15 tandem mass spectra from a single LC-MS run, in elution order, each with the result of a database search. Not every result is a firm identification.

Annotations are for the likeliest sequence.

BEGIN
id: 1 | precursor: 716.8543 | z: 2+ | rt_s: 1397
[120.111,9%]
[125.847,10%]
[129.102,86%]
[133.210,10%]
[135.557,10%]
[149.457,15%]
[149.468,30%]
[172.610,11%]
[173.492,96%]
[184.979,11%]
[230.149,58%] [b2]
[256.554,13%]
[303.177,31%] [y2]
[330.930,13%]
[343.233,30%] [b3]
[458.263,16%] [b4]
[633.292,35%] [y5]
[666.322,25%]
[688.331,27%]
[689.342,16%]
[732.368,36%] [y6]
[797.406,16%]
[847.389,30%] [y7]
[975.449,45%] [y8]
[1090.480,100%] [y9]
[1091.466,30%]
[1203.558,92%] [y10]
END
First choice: TKIDQDVSNEQR - very strong, 99%
Formula: C57H97N19O24
Error: -0.9 ppm
Bond coverage: 7 of 11
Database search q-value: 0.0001

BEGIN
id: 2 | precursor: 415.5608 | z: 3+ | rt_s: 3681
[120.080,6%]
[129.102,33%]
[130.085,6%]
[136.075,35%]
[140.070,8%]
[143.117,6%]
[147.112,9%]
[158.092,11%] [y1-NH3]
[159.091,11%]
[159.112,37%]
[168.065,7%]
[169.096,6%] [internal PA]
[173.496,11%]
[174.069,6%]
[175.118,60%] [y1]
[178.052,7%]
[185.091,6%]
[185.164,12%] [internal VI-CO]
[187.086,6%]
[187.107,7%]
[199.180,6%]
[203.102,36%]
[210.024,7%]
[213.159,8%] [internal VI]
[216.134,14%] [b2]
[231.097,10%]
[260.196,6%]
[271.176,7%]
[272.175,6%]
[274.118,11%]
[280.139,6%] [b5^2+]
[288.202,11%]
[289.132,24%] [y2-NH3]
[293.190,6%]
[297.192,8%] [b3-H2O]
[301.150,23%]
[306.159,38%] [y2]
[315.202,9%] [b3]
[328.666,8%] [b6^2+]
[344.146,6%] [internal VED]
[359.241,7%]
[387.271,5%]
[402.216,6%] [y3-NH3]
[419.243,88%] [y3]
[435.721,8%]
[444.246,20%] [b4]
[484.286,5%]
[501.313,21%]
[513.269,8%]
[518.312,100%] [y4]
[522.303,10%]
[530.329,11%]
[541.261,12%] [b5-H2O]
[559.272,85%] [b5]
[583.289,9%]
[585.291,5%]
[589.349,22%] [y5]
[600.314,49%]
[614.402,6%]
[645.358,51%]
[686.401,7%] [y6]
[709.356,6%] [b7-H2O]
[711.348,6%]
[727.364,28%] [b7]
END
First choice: SKVEDPAVIMR - very strong, 99%
Formula: C53H93N15O17S
Error: +0.9 ppm
Bond coverage: 9 of 10
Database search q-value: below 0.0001
Source protein: Rho GTPase-activating protein 25 (Arhgap25, Q8BYW1)
Species: Mus musculus

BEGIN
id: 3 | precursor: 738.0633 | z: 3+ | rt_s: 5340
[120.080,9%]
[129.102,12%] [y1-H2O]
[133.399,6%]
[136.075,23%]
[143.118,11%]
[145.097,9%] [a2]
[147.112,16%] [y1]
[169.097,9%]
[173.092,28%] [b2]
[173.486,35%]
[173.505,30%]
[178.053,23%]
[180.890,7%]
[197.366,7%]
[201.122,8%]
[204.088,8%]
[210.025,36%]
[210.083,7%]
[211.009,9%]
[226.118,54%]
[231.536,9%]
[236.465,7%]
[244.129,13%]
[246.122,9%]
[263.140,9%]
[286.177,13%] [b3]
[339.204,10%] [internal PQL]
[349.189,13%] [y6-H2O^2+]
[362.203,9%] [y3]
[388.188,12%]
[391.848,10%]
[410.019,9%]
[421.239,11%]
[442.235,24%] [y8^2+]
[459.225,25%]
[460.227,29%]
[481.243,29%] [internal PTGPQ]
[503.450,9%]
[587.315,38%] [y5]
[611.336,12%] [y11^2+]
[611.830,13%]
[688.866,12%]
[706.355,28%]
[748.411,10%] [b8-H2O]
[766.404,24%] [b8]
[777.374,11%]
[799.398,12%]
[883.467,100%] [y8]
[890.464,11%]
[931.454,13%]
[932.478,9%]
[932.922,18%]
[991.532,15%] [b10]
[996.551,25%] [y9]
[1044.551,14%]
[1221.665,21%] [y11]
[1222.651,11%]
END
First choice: TALPTGPQPQPQLPAQPQSQK - strong, 90%
Formula: C97H158N28O31
Error: +1.5 ppm
Bond coverage: 9 of 20
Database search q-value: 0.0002
Source protein: KH homology domain-containing protein 4 (Khdc4, Q3TCX3)
Species: Mus musculus

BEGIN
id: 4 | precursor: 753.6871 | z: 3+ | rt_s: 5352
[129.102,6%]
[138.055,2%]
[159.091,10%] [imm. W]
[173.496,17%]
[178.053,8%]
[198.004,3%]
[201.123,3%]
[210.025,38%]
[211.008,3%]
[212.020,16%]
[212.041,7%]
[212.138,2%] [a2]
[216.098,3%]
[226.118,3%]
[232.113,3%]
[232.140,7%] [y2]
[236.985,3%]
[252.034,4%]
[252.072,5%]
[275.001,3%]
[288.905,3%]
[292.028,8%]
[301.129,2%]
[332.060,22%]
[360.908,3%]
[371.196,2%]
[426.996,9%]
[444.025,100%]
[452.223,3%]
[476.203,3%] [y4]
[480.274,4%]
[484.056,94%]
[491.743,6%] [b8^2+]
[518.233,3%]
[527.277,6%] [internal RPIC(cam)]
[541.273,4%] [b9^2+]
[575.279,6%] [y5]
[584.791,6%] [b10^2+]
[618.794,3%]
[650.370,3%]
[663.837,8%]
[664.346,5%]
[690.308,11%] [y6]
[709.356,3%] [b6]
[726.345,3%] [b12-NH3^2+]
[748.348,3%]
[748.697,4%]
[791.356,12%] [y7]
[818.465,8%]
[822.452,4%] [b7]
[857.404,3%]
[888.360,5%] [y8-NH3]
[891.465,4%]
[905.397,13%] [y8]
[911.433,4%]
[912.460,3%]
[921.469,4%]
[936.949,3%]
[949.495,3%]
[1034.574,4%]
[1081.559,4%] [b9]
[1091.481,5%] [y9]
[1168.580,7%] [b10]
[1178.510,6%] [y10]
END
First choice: (pyro)-QKSERPIC(cam)VSWNTDVEDGR - very strong, 99%
Formula: C94H147N29O34S
Error: +0.4 ppm
Bond coverage: 11 of 18
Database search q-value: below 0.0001
Source protein: Adhesion G protein-coupled receptor E1 (Adgre1, Q61549)
Species: Mus musculus

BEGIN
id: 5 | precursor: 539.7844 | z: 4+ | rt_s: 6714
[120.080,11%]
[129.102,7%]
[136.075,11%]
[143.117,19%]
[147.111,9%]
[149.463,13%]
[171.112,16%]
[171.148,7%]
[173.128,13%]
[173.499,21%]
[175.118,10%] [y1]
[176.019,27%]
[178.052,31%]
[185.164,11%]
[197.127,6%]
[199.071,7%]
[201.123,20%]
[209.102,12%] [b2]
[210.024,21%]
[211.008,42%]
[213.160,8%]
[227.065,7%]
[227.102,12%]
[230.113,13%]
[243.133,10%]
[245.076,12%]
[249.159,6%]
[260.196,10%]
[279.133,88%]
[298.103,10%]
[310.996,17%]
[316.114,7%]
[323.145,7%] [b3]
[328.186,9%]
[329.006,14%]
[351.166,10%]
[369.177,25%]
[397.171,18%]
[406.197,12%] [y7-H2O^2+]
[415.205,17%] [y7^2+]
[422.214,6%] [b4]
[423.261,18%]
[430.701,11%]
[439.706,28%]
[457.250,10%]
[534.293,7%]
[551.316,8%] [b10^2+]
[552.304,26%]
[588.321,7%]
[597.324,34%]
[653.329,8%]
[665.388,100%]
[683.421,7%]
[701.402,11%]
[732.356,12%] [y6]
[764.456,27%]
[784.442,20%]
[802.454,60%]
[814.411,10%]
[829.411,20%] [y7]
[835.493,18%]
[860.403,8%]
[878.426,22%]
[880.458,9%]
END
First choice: AHNVPLKLPMPEPGELEER - strong, 90%
Formula: C95H154N26O29S
Error: -0.5 ppm
Bond coverage: 7 of 18
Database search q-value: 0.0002
Source protein: Formin-like protein 2 (Fmnl2, A2APV2)
Species: Mus musculus
Likely interfering peptide: EDAVLEYLK, 2+, precursor 540.28. Ions: y1 147.111, b2 245.076, y2 260.196, b3 316.114, y3 423.261, y4 552.304, y5 665.388, y6 764.456, y7 835.493

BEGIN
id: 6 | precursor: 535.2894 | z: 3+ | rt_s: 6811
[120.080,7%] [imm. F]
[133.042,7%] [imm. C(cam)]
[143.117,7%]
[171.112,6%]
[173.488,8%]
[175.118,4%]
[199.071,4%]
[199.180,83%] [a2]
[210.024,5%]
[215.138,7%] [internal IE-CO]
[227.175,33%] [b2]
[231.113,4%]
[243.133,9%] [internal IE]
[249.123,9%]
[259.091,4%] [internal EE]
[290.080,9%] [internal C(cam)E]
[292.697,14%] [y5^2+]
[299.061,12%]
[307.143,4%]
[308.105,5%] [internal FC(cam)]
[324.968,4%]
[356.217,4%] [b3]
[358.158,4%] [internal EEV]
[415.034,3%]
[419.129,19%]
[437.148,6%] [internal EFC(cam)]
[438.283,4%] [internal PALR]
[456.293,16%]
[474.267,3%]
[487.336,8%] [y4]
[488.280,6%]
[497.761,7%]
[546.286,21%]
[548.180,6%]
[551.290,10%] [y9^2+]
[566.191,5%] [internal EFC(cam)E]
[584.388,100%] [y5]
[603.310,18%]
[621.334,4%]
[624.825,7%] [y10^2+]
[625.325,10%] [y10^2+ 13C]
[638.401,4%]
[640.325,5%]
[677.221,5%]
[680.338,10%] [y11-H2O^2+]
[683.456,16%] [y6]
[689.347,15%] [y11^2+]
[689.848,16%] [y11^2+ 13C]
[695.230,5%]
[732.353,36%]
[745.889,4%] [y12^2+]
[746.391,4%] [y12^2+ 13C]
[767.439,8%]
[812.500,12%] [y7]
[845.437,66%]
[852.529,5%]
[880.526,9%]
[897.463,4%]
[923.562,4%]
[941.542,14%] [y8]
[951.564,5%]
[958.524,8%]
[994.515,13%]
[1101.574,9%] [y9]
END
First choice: LIEFC(cam)EEVPALRK - very strong, 99%
Formula: C72H118N18O21S
Error: +1.5 ppm
Bond coverage: 9 of 12
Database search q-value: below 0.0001
Source protein: Interferon-activable protein 211 (Ifi211, P0DOV1)
Species: Mus musculus

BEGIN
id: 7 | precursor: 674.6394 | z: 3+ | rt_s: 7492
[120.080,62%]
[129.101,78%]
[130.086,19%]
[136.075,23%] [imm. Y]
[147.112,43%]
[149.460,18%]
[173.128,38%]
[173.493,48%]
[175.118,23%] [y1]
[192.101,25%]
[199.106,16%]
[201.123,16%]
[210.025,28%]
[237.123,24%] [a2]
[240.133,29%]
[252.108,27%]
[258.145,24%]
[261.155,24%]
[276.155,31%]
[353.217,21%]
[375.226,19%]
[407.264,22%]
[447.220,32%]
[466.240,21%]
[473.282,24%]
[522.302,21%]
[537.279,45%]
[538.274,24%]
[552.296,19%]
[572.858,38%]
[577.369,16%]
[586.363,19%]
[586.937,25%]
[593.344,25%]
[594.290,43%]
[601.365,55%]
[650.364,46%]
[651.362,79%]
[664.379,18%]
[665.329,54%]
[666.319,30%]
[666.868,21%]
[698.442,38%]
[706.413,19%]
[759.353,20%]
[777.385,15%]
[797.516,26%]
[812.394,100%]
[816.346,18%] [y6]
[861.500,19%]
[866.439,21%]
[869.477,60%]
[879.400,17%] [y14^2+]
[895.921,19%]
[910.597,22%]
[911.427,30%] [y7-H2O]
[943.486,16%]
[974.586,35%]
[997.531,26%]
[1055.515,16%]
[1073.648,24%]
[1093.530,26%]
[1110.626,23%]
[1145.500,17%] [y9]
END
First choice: YTPESLWSELC(cam)SQHER - strong, 90%
Formula: C87H128N24O30S
Error: +0.7 ppm
Bond coverage: 4 of 15
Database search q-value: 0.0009
Likely interfering peptide: NHTLALTDTGSVFAFGENK, 3+, precursor 674.67. Ions: y1 147.112, b2 252.108, y2 261.155, y4 447.220, b4 466.240, b5 537.279, y5 594.290, b6 650.364, y6 665.329, y7 812.394, b8 866.439, y10 1055.515

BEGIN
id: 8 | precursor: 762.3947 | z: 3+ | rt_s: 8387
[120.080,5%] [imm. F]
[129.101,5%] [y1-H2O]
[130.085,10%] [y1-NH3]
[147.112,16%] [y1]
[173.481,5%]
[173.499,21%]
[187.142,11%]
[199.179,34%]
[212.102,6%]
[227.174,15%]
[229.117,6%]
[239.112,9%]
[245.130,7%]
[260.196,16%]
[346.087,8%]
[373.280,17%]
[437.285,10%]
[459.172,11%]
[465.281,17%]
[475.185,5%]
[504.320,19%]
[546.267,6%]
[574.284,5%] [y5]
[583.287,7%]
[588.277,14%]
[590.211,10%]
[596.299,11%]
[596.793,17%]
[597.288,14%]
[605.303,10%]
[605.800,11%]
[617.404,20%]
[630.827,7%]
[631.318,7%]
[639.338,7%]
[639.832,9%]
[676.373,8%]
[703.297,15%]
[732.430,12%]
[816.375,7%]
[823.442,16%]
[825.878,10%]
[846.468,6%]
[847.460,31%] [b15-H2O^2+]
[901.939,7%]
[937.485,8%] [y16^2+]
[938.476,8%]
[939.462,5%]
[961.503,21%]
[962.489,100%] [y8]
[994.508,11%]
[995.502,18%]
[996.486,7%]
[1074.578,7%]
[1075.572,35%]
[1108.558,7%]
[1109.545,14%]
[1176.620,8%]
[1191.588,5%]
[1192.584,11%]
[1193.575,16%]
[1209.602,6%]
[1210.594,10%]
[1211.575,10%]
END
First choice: GEQPIFSTRAHVFQIDPNTK - weak, 60%

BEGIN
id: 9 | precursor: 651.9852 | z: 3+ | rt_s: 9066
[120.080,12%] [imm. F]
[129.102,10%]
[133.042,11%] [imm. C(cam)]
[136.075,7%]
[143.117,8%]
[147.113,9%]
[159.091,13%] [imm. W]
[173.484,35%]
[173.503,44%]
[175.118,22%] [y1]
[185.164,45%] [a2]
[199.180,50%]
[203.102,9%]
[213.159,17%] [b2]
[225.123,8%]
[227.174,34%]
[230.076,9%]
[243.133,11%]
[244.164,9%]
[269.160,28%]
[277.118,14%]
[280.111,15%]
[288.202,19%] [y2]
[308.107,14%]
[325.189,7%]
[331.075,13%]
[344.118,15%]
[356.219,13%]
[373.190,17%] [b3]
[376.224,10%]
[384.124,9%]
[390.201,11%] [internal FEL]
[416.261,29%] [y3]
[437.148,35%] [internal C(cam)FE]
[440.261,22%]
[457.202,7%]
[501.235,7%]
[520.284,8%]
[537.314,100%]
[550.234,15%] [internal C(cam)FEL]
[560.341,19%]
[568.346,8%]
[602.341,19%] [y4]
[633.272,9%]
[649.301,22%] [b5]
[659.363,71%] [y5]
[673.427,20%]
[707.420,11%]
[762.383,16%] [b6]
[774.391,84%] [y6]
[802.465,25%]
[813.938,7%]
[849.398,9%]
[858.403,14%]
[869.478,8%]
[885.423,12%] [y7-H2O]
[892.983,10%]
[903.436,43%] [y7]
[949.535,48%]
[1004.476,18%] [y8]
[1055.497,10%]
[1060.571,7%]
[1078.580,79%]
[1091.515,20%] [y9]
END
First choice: LVC(cam)FELTSTEDGWQLR - very strong, 99%
Formula: C86H132N22O28S
Error: +1.8 ppm
Bond coverage: 13 of 15
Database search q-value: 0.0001
Source protein: Interferon-activable protein 204 (Ifi204, P0DOV2)
Species: Mus musculus

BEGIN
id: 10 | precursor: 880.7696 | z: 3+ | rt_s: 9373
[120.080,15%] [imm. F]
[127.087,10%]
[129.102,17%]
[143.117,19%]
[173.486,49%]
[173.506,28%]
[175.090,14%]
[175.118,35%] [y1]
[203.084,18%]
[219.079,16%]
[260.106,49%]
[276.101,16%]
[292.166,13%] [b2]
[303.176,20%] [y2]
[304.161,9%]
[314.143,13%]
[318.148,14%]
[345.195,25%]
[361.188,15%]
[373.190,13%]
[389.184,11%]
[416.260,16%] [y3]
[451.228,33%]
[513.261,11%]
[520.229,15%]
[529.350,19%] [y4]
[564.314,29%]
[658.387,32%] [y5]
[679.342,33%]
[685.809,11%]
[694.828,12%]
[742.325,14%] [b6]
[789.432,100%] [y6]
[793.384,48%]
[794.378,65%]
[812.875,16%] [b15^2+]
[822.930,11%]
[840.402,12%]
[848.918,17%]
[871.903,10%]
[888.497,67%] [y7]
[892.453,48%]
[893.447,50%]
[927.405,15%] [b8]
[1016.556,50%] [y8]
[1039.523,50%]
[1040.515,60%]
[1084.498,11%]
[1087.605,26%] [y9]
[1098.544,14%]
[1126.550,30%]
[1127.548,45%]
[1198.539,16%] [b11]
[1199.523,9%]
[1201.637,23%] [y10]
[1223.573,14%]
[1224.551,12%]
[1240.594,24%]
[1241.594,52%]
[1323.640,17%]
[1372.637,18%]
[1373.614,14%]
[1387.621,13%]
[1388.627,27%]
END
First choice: YKGDMFGQGVDLQNAQVMELLQR - very strong, 99%
Formula: C114H182N32O36S2
Error: +1.3 ppm
Bond coverage: 14 of 22
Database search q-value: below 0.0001
Source protein: Signal transducer and activator of transcription (Stat2, Q3UDU1)
Species: Mus musculus

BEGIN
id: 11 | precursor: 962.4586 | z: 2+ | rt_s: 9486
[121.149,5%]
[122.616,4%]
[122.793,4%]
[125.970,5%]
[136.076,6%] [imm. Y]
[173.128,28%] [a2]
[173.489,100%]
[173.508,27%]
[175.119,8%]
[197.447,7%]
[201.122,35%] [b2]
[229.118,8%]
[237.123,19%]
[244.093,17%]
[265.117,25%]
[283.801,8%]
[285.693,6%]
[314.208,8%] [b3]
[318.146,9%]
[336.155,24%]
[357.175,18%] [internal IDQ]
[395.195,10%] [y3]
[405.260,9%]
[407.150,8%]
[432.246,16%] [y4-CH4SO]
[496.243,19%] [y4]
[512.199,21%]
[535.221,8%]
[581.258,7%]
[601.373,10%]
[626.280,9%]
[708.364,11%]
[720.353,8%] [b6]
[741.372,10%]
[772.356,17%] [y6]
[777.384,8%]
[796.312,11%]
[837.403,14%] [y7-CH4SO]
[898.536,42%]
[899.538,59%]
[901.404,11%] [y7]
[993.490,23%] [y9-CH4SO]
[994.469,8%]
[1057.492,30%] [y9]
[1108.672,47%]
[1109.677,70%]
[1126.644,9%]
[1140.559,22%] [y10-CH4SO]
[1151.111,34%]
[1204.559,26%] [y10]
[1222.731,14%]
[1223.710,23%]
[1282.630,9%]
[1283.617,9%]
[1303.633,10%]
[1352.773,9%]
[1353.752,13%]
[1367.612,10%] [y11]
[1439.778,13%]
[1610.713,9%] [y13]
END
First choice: SLIDQYFGVEFETTM(ox)K - very strong, 99%
Formula: C87H130N18O29S
Error: +2.8 ppm
Bond coverage: 9 of 15
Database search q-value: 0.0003
Source protein: Ubiquitin carboxyl-terminal hydrolase 14 (Usp14, Q9JMA1)
Species: Mus musculus

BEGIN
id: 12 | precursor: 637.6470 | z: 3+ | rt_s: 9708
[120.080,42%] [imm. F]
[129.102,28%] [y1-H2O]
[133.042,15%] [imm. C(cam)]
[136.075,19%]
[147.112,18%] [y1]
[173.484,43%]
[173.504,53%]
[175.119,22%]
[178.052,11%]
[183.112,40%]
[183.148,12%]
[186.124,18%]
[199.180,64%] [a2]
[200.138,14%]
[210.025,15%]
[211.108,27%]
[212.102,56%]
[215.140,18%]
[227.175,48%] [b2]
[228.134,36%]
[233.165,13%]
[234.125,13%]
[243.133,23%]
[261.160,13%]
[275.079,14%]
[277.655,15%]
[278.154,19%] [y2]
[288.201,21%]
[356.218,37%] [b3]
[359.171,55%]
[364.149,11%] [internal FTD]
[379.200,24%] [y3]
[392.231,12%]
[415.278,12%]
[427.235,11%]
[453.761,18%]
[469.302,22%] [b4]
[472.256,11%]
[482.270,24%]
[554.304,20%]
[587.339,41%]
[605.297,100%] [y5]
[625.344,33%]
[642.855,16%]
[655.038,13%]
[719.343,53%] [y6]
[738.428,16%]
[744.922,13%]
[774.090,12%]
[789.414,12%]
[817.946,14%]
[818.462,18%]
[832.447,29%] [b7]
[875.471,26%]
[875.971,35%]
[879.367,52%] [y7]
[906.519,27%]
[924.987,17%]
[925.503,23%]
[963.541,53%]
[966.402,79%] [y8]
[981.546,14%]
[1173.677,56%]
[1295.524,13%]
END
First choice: LLELFTDLSC(cam)NPETMK - very strong, 99%
Formula: C83H135N19O28S2
Error: +1.4 ppm
Bond coverage: 11 of 15
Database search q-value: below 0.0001
Source protein: BRO1 domain-containing protein BROX (Brox, Q8K2Q7)
Species: Mus musculus

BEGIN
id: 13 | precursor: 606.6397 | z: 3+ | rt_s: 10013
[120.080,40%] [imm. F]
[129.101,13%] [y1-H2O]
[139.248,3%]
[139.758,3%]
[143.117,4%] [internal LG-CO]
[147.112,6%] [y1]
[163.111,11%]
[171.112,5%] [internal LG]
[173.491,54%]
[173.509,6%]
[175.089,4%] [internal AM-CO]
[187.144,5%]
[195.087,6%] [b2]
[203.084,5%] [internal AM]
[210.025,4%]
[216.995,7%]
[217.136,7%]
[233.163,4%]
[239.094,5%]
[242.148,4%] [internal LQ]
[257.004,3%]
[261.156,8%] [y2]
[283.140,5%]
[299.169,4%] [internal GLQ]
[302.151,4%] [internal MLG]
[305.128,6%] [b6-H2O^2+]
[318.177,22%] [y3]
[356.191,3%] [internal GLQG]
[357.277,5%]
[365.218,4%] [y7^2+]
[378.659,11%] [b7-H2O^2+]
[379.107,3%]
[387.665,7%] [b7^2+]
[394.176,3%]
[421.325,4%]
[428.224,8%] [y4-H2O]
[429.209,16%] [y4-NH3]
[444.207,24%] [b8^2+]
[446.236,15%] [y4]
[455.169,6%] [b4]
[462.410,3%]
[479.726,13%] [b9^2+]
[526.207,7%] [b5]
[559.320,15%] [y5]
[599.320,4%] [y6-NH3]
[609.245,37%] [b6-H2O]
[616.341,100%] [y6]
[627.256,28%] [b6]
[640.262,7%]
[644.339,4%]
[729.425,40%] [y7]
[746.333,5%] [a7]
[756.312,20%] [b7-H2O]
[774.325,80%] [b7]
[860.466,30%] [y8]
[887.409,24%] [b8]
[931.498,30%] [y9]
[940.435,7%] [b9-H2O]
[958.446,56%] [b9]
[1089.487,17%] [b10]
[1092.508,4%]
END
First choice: HGMEATFLAMLGLQGNK - very strong, 99%
Formula: C79H128N22O23S2
Error: +0.5 ppm
Bond coverage: 14 of 16
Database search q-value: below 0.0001
Source protein: Cis-aconitate decarboxylase (Acod1, P54987)
Species: Mus musculus

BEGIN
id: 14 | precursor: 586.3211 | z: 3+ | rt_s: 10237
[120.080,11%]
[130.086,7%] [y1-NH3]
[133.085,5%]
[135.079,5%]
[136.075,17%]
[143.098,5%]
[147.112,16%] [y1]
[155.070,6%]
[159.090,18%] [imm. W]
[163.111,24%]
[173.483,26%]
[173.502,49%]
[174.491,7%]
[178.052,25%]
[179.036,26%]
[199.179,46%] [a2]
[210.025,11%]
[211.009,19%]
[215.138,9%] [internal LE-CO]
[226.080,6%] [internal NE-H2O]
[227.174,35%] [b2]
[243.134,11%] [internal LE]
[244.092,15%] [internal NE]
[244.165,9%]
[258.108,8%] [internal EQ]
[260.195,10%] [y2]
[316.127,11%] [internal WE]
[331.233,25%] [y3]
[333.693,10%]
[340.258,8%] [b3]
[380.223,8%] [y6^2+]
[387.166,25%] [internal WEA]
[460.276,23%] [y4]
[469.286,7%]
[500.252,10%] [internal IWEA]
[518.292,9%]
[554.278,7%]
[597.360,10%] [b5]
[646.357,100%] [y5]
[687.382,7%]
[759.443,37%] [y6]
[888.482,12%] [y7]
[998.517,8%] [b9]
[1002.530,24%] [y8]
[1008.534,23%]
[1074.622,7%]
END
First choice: LLLEQSANEIWEAIK - very strong, 99%
Formula: C80H129N19O25
Error: +0.4 ppm
Bond coverage: 11 of 14
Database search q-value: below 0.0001
Source protein: Ubiquitin-like modifier-activating enzyme ATG7 (Atg7, Q9D906)
Species: Mus musculus

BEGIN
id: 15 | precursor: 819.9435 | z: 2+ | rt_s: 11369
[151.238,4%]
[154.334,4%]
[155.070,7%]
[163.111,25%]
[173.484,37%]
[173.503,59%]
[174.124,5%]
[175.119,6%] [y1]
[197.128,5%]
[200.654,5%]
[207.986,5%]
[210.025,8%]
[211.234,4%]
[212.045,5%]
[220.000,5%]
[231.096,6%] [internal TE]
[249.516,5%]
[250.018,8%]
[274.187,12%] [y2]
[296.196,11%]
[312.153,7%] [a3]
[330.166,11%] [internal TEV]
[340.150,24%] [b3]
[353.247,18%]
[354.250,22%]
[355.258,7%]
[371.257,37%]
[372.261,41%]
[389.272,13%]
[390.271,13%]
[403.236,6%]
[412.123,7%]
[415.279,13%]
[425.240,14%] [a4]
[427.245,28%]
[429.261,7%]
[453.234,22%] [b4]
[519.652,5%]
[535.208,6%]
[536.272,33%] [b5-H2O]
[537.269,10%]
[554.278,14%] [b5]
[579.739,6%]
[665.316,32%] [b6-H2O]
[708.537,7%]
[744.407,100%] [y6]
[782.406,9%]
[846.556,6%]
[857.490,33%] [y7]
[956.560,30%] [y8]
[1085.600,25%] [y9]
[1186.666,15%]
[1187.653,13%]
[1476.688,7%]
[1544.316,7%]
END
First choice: (pyro)-QEVLTEVIPMLEVR - very strong, 99%
Formula: C73H123N17O23S
Error: +1.6 ppm
Bond coverage: 8 of 13
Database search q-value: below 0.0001
Source protein: Syntaxin-binding protein 5 (Stxbp5, Q8K400)
Species: Mus musculus

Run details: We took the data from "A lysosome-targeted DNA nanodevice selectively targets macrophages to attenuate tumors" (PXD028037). Sample from Mus musculus. Digestion was done with trypsin. Fragment spectra were generated by HCD and measured on Orbitrap Fusion Lumos.